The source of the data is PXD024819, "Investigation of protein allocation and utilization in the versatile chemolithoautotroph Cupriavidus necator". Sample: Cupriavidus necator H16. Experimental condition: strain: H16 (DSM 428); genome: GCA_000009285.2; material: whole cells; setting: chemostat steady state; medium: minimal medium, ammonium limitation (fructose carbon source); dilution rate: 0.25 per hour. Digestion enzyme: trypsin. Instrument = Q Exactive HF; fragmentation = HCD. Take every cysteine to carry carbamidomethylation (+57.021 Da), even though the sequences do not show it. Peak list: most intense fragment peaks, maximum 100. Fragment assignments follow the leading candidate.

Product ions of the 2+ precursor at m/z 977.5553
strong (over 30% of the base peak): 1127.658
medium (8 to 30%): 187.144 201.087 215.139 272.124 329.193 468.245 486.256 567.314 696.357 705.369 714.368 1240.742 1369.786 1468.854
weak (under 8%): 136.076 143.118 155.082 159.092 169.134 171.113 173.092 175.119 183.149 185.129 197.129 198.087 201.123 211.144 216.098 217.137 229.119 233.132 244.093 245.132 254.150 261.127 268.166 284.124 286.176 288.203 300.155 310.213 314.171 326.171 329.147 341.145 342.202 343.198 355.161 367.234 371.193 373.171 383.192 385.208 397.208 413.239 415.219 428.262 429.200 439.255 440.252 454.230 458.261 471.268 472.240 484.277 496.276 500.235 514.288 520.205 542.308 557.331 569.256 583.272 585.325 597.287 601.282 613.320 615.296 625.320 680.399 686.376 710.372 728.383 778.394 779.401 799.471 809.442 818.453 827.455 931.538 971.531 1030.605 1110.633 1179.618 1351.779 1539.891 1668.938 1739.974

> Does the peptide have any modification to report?
None to report.

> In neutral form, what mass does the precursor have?
Neutral mass: 1953.096 Da; formula: (m/z − 1.00728) × 2.

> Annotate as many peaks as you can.
175.119 = y1+ +R, 329.193 = y3+ +PG, 428.262 = y4+ +V, 542.308 = y5+ +N, 705.369 = y6+ +Y, 818.453 = y7+ +L, 931.538 = y8+ +L, 1030.605 = y9+ +V, 1127.658 = y10+ +P, 1240.742 = y11+ +L, 1369.786 = y12+ +E, 1468.854 = y13+ +V, 1539.891 = y14+ +A, 1668.938 = y15+ +E, 1739.974 = y16+ +A, 215.139 = b2+ +TI, 286.176 = b3+ +A, 415.219 = b4+ +E, 486.256 = b5+ +A, 585.325 = b6+ +V, 714.368 = b7+ +E, 827.455 = b8+ +L, 1110.633 = y10-NH3+, 1351.779 = y12-H2O+, 197.129 = b2-H2O+, 268.166 = b3-H2O+, 397.208 = b4-H2O+, 468.245 = b5-H2O+, 567.314 = b6-H2O+, 696.357 = b7-H2O+, 809.442 = b8-H2O+, 187.144 = a2+, 458.261 = a5+, 557.331 = a6+, 686.376 = a7+, 143.118 = int AV-CO, 155.082 = int PG, 171.113 = int AV, 173.092 = int AE-CO, 183.149 = int LP-CO, 185.129 = int IA, 201.087 = int AE, 201.123 = int VE-CO, 211.144 = int LP, 229.119 = int VE, 254.150 = int VPG, 272.124 = int AEA, 300.155 = int EAV, 310.213 = int LPV, 314.171 = int IAE, 342.202 = int VEL, 371.193 = int AEAV, 385.208 = int IAEA, 413.239 = int AVEL, 429.200 = int EAVE, 439.255 = int VELP, 136.076 = immonium Y

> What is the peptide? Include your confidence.
#1 TIAEAVELPVLLYNVPGR (confident, 99%)

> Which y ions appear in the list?
y1, y3, y4, y5, y6, y7, y8, y9, y10, y11, y12, y13, y14, y15 and y16.